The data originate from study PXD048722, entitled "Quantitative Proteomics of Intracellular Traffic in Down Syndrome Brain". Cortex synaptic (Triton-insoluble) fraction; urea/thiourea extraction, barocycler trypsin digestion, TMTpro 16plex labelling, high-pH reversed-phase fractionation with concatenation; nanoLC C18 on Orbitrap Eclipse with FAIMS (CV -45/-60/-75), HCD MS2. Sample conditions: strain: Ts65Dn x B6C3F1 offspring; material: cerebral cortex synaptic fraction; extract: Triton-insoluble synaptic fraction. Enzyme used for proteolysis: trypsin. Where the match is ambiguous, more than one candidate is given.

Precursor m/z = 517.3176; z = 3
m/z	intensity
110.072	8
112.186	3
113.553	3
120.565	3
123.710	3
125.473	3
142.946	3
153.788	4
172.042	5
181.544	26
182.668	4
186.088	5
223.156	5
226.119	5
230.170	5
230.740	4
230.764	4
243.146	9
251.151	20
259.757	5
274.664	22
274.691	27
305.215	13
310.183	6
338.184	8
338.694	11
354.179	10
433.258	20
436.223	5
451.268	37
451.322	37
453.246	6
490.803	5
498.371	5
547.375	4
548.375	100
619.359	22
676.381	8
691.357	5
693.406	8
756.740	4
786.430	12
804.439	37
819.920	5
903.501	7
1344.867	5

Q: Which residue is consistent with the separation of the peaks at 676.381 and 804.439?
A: The two peaks differ by 128.058; this matches glutamine (Q), residue mass 128.059.

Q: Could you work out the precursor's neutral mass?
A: 1548.931 Da [(m/z − 1.00728) × 3].

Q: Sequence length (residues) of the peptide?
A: Residues: 12.

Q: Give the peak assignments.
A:
ion	m/z
Imm-H	110.07
internal GQ	186.09
a2	223.16
internal PAG	226.12
b2	251.15
b5²⁺	274.66
y2²⁺	274.69
intact tag	305.22
b6²⁺	310.18
b3	338.18
b7²⁺	338.69
internal PAGQ	354.18
b4-H2O	433.26
b4	451.27
y1	451.32
internal PAGQV	453.25
y2	548.38
b6	619.36
b7	676.38
b8-H2O	786.43
b8	804.44
b9	903.50

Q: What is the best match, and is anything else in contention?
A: HLSLPAGQVVPK(+304.21) (very high, 99%)

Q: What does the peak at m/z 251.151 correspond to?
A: That peak, m/z 251.151, is b2: the first 2 residues (HL), charge 1+.

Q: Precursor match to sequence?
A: m/z calculated: 517.3177. Resulting error: -0.2 ppm.

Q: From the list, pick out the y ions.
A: y1 and y2.

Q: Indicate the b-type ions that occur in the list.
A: b2, b3, b4, b5, b6, b7, b8 and b9.